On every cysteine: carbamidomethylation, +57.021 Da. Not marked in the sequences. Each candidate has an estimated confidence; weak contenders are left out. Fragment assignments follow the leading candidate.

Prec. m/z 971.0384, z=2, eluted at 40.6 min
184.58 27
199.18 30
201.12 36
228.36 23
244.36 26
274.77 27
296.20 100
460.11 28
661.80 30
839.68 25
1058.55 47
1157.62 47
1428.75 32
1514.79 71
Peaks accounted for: [(201.12, "b2"), (296.20, "b3-18"), (1058.55, "y8"), (1157.62, "y9"), (1514.79, "y13")]
Putative peptide: ISLISGNVVYQYLDKTK (highly likely, 90%)
Modifications: none | Elemental formula: C89H145N21O27 | Calculated mass: 1940.0619 Da | Precursor error: +0.2 ppm | Cleavages seen: 4 of 16 | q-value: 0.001 | From protein: D-alanine--D-alanine ligase (ddl, A5FGN3) | Protein positions: 17-33 | Protein's organism: Flavobacterium johnsoniae | Observed mass: 1940.062 Da | Order not fixed by the main ion series: I1-S2, S5-V8, Y10-K17

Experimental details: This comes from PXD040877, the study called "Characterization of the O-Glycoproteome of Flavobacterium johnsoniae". The origin of the sample is Flavobacterium johnsoniae UW101. Experimental condition: strain: UW101; extract: SDS-PAGE gel bands, trypsin digest. Digestion enzyme: trypsin. Instrument used: Orbitrap Fusion Lumos.